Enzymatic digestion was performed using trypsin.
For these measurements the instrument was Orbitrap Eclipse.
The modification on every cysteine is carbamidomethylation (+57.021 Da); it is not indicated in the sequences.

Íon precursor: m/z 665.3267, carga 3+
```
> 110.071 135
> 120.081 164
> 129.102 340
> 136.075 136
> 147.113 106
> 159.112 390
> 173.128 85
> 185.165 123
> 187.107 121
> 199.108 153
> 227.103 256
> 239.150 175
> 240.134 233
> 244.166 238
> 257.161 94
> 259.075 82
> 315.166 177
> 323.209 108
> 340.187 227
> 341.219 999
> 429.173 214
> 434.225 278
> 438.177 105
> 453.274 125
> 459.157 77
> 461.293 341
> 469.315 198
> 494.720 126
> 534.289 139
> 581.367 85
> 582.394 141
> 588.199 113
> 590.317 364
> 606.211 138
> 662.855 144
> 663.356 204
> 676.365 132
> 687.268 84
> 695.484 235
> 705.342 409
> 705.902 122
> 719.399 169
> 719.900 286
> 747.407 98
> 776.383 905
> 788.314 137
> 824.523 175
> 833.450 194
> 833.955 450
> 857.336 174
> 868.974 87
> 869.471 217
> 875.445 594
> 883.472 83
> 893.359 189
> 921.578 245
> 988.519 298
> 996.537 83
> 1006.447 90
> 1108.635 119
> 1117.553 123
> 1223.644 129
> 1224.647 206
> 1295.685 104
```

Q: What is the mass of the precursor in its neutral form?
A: Mass (neutral) 1992.958 Da, computed as (m/z − 1.00728) × 3.

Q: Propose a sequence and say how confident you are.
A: EM[Oxidation]AEEVTSILVADGVSAEK
P(correct): 99%
Runners-up: none

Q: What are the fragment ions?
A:
ion	m/z
y8	776.383
y9	875.445
y7	705.342
y6	590.317
y1-H2O	129.102
y10	988.519
y4	434.225
b8	893.359
b5	606.211
b7-H2O	788.314
b5-H2O	588.199
y1	147.113
b9	1006.447
b6-H2O	687.268
b2-H2O	259.075
b4-H2O	459.157
Likely interfering peptide: SVQKPIYNHVTGLLDAPELIKPPK [z=4] - b2 187.107, y2 244.166, b3 315.166, y3 341.219, y4 469.315, y6 695.484, y7 824.523, y8 921.578